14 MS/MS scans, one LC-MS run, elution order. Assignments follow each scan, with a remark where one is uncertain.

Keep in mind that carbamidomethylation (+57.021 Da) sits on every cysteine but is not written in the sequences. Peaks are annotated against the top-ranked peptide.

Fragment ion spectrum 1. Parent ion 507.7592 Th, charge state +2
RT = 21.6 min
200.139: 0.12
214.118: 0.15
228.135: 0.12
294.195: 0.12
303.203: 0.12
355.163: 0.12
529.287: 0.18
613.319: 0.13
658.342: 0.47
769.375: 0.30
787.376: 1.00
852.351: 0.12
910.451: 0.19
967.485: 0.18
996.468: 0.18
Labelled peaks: y3 +GVK (303.203) | y6 +EPE (658.342) | y7 +E (787.376) | b2 +NL (228.135) | y7-H2O (769.375) | a2 (200.139)
Putative peptide: NLEEPEGVK - good
Bonds covered: 3 of 8 | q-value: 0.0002 | Species: Mus musculus | Measured neutral mass: 1013.504 Da

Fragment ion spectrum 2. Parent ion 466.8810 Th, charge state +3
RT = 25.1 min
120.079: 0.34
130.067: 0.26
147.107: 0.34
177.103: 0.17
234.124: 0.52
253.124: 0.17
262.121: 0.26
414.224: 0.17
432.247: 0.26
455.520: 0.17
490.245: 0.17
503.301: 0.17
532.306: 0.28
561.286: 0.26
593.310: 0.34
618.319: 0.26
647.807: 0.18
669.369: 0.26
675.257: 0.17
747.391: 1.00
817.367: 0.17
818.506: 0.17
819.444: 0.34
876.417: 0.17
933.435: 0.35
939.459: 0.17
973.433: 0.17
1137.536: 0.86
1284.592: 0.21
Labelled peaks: y7 (876.417) | y8 +G (933.435) | y10 +GF (1137.536) | y11 +F (1284.592) | b2 +NF (262.121) | a2 (234.124) | imm. F (120.079)
Putative peptide: NFGFGEGEEERK - good
Bonds covered: 4 of 11 | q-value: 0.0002 | Species: Mus musculus | Measured neutral mass: 1397.621 Da

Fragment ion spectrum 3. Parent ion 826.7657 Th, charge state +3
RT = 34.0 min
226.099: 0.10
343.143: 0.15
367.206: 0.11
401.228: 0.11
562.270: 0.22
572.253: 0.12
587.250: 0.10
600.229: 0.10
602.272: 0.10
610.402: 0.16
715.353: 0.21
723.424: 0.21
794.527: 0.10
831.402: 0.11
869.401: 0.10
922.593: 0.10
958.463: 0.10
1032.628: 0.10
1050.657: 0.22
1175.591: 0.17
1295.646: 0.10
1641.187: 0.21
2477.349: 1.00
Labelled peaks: y5 (610.402) | y7 +AL (794.527) | y8 +Q (922.593) | y9 +Q (1050.657) | y20++ (1175.591) | b5 (602.272) | b6 +L (715.353) | b8 +DQ (958.463) | b15-H2O++ (869.401) | int(PMN) (343.143)
Putative peptide: KDETQLDQPMNQQQALPIRPK - good
Bonds covered: 8 of 20 | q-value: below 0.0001 | Species: Mus musculus | Measured neutral mass: 2477.275 Da

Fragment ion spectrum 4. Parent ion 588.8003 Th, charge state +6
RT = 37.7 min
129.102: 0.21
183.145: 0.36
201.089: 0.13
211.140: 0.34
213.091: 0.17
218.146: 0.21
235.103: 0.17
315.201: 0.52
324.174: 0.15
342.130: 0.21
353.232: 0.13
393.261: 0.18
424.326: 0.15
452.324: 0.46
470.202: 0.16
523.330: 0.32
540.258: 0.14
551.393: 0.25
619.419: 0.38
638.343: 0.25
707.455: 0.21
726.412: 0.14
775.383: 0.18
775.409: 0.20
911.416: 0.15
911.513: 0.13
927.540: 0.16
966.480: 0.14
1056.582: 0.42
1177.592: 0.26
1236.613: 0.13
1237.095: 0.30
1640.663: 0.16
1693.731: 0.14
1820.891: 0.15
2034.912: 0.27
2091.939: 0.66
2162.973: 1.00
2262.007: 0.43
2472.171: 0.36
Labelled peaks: y2 +AK (218.146) | y3 +P (315.201) | y7 (775.383) | y19 (2034.912) | y20 +G (2091.939) | y21 +A (2162.973) | y22 +V (2262.007) | y24 +PL (2472.171) | b4 (452.324) | b5 +V (551.393) | b9 (927.540) | b10 +E (1056.582) | y1-H2O (129.102) | b7-H2O (707.455) | int(AE) (201.089) | int(PDE) (342.130)
Putative peptide: KIPIVSSMAEPLVAGPDEKGETSAESEHDAHPAK - good
Bonds covered: 11 of 33 | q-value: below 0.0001 | Species: Mus musculus | Measured neutral mass: 3526.758 Da

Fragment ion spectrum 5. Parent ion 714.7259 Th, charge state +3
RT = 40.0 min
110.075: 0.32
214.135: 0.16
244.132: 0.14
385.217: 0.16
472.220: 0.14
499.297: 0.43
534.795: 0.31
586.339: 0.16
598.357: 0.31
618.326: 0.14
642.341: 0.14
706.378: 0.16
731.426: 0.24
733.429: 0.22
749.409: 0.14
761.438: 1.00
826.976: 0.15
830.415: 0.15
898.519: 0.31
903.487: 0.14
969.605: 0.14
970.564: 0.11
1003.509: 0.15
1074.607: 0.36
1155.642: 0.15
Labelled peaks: y6 (731.426) | b5 (598.357) | b6 +Y (761.438) | b9++ +HVA (534.795) | b10 +S (1155.642) | b11++ +Q (642.341) | b12++ +Q (706.378) | a6 (733.429)
Putative peptide: RQSLIYHVASQQIQTLEK - good
Bonds covered: 6 of 17 | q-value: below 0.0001 | Species: Mus musculus | Measured neutral mass: 2141.156 Da

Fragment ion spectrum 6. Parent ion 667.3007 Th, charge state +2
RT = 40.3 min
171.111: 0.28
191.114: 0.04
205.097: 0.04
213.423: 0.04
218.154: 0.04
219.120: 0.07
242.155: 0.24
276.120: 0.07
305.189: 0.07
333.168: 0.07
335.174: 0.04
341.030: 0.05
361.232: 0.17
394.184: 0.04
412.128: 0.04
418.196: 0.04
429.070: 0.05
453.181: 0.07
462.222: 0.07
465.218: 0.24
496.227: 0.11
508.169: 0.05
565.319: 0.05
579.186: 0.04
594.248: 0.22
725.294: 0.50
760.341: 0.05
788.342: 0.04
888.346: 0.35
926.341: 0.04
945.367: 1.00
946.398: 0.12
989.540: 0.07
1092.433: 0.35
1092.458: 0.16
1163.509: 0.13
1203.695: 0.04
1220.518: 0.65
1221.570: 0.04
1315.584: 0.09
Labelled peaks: y4 (465.218) | y5 +E (594.248) | y6 +M (725.294) | y7 +Y (888.346) | y8 +G (945.367) | y9 +F (1092.458) | y10 +A (1163.509) | y11 +G (1220.518) | b2 +IG (171.111) | int(FG) (205.097)
Putative peptide: IGAFGYMECSAK - firm
Bonds covered: 8 of 11 | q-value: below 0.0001 | Species: Mus musculus | Measured neutral mass: 1332.587 Da

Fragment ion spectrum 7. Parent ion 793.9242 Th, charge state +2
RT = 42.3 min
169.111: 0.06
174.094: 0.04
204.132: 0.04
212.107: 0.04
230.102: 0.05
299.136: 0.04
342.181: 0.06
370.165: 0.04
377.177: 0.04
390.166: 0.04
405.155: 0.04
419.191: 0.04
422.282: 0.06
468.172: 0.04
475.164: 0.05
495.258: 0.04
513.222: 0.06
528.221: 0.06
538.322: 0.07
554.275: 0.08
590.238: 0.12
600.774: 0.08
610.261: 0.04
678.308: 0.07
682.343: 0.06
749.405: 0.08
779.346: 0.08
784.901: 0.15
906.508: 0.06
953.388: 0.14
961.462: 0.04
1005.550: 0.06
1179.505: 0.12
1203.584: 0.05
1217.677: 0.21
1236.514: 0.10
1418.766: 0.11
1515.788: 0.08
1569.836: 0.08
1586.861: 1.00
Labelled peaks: y3 +FKK (422.282) | y10 (1217.677) | y12 +NS (1418.766) | y13 +P (1515.788) | y13-H2O++ (749.405)
Putative peptide: APNSPDVLEIEFKK - good
Bonds covered: 4 of 13 | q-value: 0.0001 | Species: Mus musculus | Measured neutral mass: 1585.834 Da

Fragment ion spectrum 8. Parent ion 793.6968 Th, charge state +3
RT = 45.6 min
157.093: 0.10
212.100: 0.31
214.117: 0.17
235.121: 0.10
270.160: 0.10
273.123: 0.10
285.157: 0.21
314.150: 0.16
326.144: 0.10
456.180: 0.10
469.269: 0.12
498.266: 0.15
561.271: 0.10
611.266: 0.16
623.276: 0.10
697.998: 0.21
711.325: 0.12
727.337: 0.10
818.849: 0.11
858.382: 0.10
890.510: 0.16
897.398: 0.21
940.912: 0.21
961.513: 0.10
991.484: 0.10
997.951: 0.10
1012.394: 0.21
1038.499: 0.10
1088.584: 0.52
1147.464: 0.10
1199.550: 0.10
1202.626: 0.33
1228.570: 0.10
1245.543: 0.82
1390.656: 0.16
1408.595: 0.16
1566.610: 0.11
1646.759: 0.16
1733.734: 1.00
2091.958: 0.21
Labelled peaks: y5 (711.325) | y6 +W (897.398) | y9 +PHN (1245.543) | y9++ (623.276) | y10 +Y (1408.595) | y12++ +NN (818.849) | y13 +P (1733.734) | y14++ +F (940.912) | y15++ +N (997.951) | y16 +P (2091.958) | int(PNN) (326.144)
Putative peptide: LSSPNFPNNYPHNWNCVYR - firm
Bonds covered: 9 of 18 | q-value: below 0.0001 | Species: Mus musculus | Measured neutral mass: 2378.069 Da

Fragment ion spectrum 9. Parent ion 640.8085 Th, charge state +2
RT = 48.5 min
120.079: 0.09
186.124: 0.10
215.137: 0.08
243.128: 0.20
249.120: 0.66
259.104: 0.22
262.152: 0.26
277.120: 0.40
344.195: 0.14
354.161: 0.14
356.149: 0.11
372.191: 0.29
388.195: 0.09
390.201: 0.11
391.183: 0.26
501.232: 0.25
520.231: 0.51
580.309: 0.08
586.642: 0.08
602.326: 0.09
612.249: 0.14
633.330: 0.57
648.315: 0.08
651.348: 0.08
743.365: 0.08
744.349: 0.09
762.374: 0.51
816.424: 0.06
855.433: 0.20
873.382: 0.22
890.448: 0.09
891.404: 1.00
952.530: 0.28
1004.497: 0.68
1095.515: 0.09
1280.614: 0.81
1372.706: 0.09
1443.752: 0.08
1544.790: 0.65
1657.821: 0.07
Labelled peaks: y2 +SR (262.152) | y4 +EE (520.231) | y5 +L (633.330) | y6 +E (762.374) | y7 +E (891.404) | y8 +L (1004.497) | b2 +EF (277.120) | b3 +L (390.201) | y6-H2O (744.349) | y7-H2O (873.382) | b2-H2O (259.104) | b3-H2O (372.191) | b4-H2O (501.232) | b6-H2O (743.365) | a2 (249.120) | parent (1280.614) | imm. F (120.079)
Putative peptide: EFLEELEESR - firm
Bonds covered: 6 of 9 | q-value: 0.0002 | Species: Mus musculus | Measured neutral mass: 1279.602 Da

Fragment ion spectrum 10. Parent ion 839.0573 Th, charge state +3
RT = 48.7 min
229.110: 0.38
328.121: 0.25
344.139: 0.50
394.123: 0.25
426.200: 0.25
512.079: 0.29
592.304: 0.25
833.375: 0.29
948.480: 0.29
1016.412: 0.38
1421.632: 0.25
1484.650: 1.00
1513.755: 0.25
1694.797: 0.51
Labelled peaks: y9 (1016.412) | y13 (1484.650) | y15 +PL (1694.797) | b3 +LDD (344.139) | parent-NH3+++ (833.375) | int(DDY) (394.123)
Putative peptide: LDDYLNSPLPEEIDTNTHGDEK - tentative
Measured neutral mass: 2514.150 Da

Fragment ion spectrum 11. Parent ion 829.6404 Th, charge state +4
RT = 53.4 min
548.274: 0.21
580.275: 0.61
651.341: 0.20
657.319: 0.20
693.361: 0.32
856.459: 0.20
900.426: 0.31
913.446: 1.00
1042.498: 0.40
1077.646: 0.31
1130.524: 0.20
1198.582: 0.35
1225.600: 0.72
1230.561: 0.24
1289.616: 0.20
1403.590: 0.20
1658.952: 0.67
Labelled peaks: y4 (580.275) | y5 +I (693.361) | y7 +GY (913.446) | y8 +E (1042.498) | y11 +NCS (1403.590) | b10 (1225.600) | b15++ (900.426) | b21++ (1230.561)
Putative peptide: LRPHFLSVCDPDFSQINCSEGYIQNYR - good
Bonds covered: 8 of 26 | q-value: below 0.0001 | Species: Mus musculus | Measured neutral mass: 3314.532 Da

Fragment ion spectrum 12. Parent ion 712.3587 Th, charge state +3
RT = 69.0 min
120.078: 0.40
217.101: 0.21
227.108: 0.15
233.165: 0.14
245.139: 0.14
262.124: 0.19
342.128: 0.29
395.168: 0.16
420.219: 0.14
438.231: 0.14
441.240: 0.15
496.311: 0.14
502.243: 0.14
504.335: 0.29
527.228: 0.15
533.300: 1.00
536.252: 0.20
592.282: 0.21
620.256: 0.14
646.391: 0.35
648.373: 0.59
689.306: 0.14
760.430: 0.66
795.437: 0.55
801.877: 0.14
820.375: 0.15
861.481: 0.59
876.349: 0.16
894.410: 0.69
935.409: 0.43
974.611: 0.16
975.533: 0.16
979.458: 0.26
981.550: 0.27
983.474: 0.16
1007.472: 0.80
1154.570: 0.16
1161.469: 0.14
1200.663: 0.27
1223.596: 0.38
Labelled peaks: y4 (420.219) | y5 +L (533.300) | y6 +I (646.391) | y7 +N (760.430) | y8 +T (861.481) | y11 +PEL (1200.663) | b5 (620.256) | b7 +SL (820.375) | b8 +D (935.409) | b10 +PE (1161.469) | int(DPE) (342.128)
Putative peptide: TATCWSLDPELTNILASSR - firm
Bonds covered: 9 of 18 | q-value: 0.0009 | Species: Mus musculus | Measured neutral mass: 2134.054 Da

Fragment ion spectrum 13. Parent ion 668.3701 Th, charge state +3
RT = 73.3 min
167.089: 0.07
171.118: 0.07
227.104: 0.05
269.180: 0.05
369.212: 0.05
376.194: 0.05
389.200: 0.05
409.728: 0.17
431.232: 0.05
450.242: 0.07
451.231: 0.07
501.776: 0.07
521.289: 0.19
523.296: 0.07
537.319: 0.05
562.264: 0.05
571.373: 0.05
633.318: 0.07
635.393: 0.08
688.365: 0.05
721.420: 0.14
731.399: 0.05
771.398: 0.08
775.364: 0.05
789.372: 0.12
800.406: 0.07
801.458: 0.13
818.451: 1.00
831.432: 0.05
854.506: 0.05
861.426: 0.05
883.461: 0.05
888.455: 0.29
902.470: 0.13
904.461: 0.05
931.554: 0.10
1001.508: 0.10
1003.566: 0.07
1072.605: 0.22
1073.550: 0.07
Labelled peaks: y4 (450.242) | y5 +A (521.289) | y8 +PSI (818.451) | y8++ (409.728) | y9 +L (931.554) | b8 (789.372) | b9 +V (888.455) | y3-NH3 (376.194) | int(ALPS) (369.212)
Putative peptide: VAAFDLDGVLALPSIAGAFR - good
Bonds covered: 6 of 19 | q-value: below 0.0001 | Species: Mus musculus | Measured neutral mass: 2002.088 Da

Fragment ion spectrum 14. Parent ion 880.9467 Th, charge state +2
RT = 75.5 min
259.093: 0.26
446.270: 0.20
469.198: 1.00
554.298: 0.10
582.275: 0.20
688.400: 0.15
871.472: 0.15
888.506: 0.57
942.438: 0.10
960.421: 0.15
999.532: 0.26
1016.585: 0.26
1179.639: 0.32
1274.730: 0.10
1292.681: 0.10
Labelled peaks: y4 (446.270) | y6 +LE (688.400) | y8 +SL (888.506) | y9 +Q (1016.585) | y10 +Y (1179.639) | b4 (469.198) | b5 +L (582.275) | b8 +YQS (960.421) | y8-NH3 (871.472) | y9-NH3 (999.532) | y11-H2O (1274.730) | b8-H2O (942.438) | int(EE) (259.093)
Putative peptide: [-17.0265]-QVEELYQSLLELGEK - good
Bonds covered: 7 of 14 | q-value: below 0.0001 | Species: Mus musculus | Measured neutral mass: 1759.879 Da

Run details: The origin of the sample is Mus musculus. Liver and kidney membrane fractions (crude and plasma membrane), digested and analysed on a TripleTOF 5600 in information-dependent acquisition mode. Conditions of this sample: material: kidney. Digestion of the proteins employed trypsin. Instrument for these spectra: TripleTOF 5600.